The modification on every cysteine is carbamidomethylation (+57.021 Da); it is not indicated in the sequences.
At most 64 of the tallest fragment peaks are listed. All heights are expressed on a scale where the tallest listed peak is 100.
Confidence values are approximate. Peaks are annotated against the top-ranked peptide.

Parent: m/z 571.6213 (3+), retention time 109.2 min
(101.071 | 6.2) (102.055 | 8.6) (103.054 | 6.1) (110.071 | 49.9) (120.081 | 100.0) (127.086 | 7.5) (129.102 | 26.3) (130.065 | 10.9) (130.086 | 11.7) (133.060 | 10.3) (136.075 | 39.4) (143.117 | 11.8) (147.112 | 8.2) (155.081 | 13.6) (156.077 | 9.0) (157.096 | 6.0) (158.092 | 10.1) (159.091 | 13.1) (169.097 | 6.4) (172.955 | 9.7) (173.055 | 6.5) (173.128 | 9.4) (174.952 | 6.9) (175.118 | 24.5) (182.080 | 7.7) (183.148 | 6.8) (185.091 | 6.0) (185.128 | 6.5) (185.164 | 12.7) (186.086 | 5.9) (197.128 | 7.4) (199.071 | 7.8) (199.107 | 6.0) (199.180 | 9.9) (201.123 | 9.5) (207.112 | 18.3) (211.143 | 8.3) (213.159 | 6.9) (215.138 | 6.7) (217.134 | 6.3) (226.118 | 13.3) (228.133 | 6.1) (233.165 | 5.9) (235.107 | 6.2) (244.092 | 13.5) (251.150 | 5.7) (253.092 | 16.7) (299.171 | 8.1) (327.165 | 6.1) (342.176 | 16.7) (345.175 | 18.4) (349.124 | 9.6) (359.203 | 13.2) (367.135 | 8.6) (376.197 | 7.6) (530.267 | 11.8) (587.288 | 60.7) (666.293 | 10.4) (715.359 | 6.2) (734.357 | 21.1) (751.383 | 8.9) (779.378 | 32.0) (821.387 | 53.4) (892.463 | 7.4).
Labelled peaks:
y1	175.118
y3	359.203
y5	530.267
y6	587.288
y7	734.357
y8	821.387
b5	666.293
b6	779.378
b7	892.463
y1-NH3	158.092
y3-NH3	342.176
a6	751.383
int(PS-CO)	157.096
int(IS-CO)	173.128
int(PS)	185.091
int(IS)	201.123
int(SF-CO)	207.112
int(NI)	228.133
int(SF)	235.107
int(IH)	251.150
int(HD)	253.092
int(HDN)	367.135
immonium H	110.071
immonium F	120.081
immonium W	159.091
Proposed sequence: WIHDNIISFGGNPSR (prob. 0.99)
Mass error: -0.6 ppm; Matched intensity: 58%; Backbone bonds with an ion: 8 of 14; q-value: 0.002; Organism: Brugia malayi; Residues the ladder does not order: W1-N5, G11-N12, P13-S14

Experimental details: The specimen is from Brugia malayi. Experimental condition: material: microfilariae; time: microfilariae; treatment: PNGase F deglycosylation in 18O water; extract: total tryptic peptides (no enrichment). Enzymatic digestion was performed using trypsin. Note that the data were acquired on Q Exactive with HCD fragmentation.